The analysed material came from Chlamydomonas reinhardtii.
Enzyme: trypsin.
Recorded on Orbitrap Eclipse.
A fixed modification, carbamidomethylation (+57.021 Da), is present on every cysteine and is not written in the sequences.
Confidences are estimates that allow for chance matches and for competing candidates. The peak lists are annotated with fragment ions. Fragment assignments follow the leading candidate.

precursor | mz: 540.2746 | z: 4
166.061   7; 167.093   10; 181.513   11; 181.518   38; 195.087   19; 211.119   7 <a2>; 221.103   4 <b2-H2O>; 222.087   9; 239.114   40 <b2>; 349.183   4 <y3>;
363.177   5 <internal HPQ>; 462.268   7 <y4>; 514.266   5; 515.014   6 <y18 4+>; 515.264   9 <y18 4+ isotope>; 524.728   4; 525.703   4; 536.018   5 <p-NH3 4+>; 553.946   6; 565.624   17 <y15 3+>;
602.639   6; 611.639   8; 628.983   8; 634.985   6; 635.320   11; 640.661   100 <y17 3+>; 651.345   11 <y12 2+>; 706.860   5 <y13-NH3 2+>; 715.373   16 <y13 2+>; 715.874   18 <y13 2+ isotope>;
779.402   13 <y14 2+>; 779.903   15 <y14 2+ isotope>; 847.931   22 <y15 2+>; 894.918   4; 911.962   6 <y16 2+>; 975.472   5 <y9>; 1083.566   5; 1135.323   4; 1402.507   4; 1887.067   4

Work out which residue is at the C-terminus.
R (arginine).

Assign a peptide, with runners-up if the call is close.
THPQHQQGLRPEESALSSR [high]